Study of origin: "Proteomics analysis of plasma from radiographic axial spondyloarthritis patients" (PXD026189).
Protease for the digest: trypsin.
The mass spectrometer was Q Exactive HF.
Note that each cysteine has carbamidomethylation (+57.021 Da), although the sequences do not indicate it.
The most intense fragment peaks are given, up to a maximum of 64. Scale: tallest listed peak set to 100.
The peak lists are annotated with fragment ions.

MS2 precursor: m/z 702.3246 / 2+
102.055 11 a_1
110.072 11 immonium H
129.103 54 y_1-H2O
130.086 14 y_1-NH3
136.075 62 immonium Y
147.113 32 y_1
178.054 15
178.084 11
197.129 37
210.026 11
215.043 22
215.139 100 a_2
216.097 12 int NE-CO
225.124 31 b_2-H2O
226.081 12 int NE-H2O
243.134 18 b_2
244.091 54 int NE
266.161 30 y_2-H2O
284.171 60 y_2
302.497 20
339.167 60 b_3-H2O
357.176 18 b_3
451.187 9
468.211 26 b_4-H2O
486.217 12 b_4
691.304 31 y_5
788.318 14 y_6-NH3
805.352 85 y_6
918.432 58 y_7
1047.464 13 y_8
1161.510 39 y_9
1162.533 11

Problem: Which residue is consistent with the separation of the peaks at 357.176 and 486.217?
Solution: The gap amounts to 129.041; the matching residue is glutamate (E) at residue mass 129.043.

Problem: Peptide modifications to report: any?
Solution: Yes, the peptide bears deamidation on Q1.

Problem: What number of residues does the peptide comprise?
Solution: Residue count: 11.

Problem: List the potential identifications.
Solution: Q(deam)LNEINYEDHK [98%]

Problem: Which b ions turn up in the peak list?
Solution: b2, b3 and b4.

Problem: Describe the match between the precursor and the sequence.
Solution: The theoretical value, m/z 702.3255, yields a relative error of -1.3 ppm.

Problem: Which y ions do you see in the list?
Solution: y1, y2, y5, y6, y7, y8 and y9.